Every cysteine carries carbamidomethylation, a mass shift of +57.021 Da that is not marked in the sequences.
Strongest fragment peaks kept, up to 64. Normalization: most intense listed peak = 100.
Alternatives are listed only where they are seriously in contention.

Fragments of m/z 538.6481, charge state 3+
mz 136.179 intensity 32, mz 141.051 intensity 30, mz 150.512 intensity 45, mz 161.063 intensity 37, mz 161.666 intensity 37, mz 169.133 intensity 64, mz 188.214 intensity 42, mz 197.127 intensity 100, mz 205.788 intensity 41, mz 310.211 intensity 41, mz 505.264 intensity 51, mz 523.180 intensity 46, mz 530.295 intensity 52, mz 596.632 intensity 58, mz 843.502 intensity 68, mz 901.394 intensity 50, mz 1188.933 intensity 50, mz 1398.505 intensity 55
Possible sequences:
1. [Delta:H(2)C(2)]-IGIYGIQSLFHLVK | low, 40%
Ion assignments:
- b(2), 197.127
- y(7), 843.502
- a(2), 169.133
- b(5), 530.295
- b(3), 310.211

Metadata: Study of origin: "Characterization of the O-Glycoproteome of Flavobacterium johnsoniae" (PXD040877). In terms of species, the sample is from Flavobacterium johnsoniae UW101. The sample: strain: UW101; material: soluble fraction; extract: SDS-PAGE gel bands, trypsin digest. Enzyme: trypsin. Spectra from Orbitrap Fusion Lumos.